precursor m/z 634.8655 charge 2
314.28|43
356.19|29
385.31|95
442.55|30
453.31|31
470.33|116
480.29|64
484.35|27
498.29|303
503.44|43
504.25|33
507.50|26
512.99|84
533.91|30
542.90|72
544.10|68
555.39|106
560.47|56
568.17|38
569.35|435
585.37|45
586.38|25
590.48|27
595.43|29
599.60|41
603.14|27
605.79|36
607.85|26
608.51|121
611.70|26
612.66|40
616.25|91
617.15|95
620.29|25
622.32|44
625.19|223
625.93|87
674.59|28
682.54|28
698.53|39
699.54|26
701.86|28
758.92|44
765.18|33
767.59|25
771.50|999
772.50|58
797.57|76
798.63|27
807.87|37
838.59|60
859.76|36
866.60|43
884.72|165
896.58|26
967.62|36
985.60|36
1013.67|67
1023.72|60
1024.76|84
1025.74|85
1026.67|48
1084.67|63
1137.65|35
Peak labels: y7 771.50; b11 2+ or y5-H2O 569.35; b5 498.29; y8 884.72; a5 470.33; b4 385.31; precursor-H2O 2+ 625.93; b10 2+ 512.99; b10 1024.76; y10 2+ 542.90; y9 1013.67; b5-H2O 480.29; y10 1084.67; b8 838.59; y7 M+1 772.50; y8-H2O 866.60; b9 967.62; b11 1137.65; b6 595.43; b7 682.54
Ranking:
1) ALAELPSREGLL: confident
Modified residues: none
Elemental formula: C56H97N15O18
Calculated mass: 1267.7136 Da
Bond coverage: 10 of 11
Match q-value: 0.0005
Precursor neutral mass: 1267.716 Da
Stretches of unproven order: A1-L2

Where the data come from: The sample was sourced from Bacillus subtilis subsp. subtilis str. 168. Conditions of this sample: strain: 168 trp+; material: cells (intracellular proteins); extract: Lys-C digest; method: LTQ Orbitrap Elite, CID. Fragmented using CID. Expect fragment mass errors of up to 0.5 m/z.